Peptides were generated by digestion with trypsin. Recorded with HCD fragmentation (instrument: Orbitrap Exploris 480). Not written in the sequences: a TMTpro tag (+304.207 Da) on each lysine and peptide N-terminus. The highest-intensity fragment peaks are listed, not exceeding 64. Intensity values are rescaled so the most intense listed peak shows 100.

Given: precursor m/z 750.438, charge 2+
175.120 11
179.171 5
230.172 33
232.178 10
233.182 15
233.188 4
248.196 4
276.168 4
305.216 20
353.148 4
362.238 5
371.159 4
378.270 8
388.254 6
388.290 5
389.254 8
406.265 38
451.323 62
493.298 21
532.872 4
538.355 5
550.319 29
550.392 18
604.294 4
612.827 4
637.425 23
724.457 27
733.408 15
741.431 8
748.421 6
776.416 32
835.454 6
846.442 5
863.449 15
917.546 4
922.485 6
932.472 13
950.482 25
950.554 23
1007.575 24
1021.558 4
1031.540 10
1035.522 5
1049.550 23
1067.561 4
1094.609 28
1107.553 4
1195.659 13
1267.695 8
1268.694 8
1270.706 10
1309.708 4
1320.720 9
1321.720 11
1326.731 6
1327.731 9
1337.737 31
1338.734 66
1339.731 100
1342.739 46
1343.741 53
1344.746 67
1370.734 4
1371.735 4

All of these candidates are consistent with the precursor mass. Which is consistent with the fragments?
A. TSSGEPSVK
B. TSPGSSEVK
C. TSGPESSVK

Choice C, TSGPESSVK.

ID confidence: firm
Fragment matches:
305.22 → intact tag
371.16 → internal SGPE
378.27 → a1
406.27 → b1
451.32 → y1
493.30 → b2
550.32 → b3
550.39 → y2
637.43 → y3
724.46 → y4
741.43 → parent-H2O++
748.42 → a5
776.42 → b5
835.45 → a6
863.45 → b6
922.49 → a7
932.47 → b7-H2O
950.48 → b7
950.55 → y6
1007.58 → y7
1021.56 → a8
1031.54 → b8-H2O
1049.55 → b8
1094.61 → y8